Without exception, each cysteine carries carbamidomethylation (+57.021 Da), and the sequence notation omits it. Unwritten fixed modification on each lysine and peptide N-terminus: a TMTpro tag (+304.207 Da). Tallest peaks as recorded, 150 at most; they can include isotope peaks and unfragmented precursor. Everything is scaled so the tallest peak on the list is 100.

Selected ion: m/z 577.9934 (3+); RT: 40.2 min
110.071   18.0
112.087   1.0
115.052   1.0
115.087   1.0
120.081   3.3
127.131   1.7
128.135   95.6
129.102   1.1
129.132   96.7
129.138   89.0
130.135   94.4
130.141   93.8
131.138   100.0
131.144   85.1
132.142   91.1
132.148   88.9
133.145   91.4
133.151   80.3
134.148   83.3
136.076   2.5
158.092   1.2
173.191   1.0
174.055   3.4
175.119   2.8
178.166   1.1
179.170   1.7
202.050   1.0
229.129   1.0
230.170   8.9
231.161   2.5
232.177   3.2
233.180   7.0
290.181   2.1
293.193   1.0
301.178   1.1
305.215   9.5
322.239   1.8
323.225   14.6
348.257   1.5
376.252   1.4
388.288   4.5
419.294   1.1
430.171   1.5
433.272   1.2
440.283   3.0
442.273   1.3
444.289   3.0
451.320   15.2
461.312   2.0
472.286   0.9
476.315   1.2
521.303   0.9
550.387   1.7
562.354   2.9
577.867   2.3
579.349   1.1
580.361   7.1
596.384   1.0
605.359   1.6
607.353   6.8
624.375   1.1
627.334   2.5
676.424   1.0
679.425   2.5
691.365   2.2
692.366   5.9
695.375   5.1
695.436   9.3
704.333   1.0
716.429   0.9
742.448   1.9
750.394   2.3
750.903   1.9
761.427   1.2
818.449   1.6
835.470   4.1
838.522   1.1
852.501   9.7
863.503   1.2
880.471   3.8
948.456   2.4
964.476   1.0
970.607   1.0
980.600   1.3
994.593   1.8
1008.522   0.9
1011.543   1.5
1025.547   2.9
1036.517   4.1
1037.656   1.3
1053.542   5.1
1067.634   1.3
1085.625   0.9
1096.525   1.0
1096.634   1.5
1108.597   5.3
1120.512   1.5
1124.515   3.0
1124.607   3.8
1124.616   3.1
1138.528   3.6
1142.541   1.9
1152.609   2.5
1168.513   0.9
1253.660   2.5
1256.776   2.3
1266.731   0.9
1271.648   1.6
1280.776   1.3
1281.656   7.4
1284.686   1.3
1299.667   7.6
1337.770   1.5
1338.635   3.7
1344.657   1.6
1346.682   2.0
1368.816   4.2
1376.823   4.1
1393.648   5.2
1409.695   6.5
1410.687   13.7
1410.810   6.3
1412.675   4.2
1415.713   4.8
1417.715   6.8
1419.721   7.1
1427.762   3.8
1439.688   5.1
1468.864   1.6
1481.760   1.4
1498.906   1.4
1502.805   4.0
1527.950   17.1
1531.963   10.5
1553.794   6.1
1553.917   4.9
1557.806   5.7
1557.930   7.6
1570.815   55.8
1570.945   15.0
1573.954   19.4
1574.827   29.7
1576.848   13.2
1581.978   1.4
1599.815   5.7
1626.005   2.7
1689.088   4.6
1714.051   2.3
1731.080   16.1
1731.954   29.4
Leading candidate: RYPGGW(+31.99)VEK, low
Ion assignments:
m/z 451.32: y1 +K
m/z 580.36: y2 +E
m/z 679.43: y3 +V
m/z 1011.54: y6 +GGW(+31.99)
m/z 1108.60: y7 +P
m/z 1271.65: y8 +Y
m/z 461.31: b1 +R
m/z 231.16: b1(2+)
m/z 624.38: b2 +Y
m/z 835.47: b5 +PGG
m/z 1053.54: b6 +W(+31.99)
m/z 1152.61: b7 +V
m/z 1281.66: b8 +E
m/z 562.35: y2-H2O
m/z 880.47: y4-NH3
m/z 1253.66: y8-H2O
m/z 627.33: y8-H2O(2+)
m/z 607.35: b2-NH3
m/z 761.43: b4-NH3
m/z 818.45: b5-NH3
m/z 1036.52: b6-NH3
m/z 596.38: a2
m/z 1025.55: a6
m/z 1124.62: a7
m/z 1731.95: parent
m/z 112.09: imm R-NH3
m/z 136.08: imm Y
m/z 305.22: intact tag
m/z 127.13: reporter ion
m/z 128.14: reporter ion
m/z 129.13: reporter ion
m/z 129.14: reporter ion
m/z 130.14: reporter ion
m/z 130.14: reporter ion
m/z 131.14: reporter ion
m/z 131.14: reporter ion
m/z 132.14: reporter ion
m/z 132.15: reporter ion
m/z 133.15: reporter ion
m/z 133.15: reporter ion
m/z 134.15: reporter ion

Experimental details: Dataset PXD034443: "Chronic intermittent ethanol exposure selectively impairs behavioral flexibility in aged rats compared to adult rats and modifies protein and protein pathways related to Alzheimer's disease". The sample is from Rattus norvegicus. Sample details: material: hippocampus; time: aged (70 weeks old at start); tmt mix: ethanol gavage and water gavage rats; fraction: 12. Cleaved with trypsin. Instrument = Q Exactive HF.